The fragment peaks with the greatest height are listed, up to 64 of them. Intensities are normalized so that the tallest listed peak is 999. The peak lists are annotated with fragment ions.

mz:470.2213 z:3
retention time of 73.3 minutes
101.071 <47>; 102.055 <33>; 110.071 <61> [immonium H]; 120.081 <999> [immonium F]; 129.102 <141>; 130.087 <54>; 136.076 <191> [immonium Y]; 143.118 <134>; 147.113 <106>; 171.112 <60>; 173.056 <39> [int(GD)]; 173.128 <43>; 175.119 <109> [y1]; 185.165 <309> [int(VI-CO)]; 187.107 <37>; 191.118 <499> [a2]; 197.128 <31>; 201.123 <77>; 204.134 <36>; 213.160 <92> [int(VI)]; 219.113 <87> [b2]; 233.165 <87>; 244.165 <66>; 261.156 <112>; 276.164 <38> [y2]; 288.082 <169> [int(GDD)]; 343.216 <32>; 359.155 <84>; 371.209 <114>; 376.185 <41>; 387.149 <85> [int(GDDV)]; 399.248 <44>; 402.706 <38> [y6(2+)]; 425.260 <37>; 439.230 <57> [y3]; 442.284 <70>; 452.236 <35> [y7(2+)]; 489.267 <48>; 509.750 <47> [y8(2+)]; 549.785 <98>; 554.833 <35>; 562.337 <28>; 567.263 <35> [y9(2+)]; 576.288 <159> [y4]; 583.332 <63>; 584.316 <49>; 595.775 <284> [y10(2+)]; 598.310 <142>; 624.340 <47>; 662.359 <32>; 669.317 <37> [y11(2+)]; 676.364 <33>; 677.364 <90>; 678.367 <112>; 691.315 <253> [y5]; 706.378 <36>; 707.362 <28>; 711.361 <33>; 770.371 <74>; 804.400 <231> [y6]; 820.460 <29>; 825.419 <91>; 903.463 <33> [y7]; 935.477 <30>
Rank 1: AFGDDVIDHYTR (confidence 99%)
Mods: none | Chemical formula: C62H89N17O21 | Explained intensity: 60% | Bonds covered: 11 of 11 | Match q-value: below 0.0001 | Order not fixed by the main ion series: none

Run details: Proteins were subjected to digestion with trypsin. Instrument: Orbitrap Exploris 480; fragmentation: HCD.